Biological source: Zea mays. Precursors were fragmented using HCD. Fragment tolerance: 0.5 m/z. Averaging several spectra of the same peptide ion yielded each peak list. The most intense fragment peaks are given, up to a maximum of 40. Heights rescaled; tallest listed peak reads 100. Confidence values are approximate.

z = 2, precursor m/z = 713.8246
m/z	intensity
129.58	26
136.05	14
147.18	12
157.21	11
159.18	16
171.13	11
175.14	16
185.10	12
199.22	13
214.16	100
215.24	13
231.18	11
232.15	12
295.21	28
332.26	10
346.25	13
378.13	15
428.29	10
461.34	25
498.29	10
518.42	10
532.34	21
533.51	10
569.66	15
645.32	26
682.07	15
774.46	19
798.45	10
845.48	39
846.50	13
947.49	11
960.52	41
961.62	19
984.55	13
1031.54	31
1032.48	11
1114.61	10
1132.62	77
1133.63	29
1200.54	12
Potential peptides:
1. FM[Oxidation]TADAELWNGR - 99%
PTMs: oxidation on M2 | Formula: C62H91N17O20S | Intensity explained: 67%
Peak assignments: [(157.21, "y1-H2O"), (159.18, "imm W"), (175.14, "y1"), (214.16, "y2-H2O"), (232.15, "y2"), (295.21, "b2"), (346.25, "y3"), (378.13, "b3-H2O"), (532.34, "y4"), (645.32, "y5"), (774.46, "y6"), (845.48, "y7"), (846.50, "y7 iso1"), (960.52, "y8"), (961.62, "y8 iso1"), (1031.54, "y9"), (1032.48, "y9 iso1"), (1114.61, "y10-H2O"), (1132.62, "y10"), (1133.63, "y10 iso1")]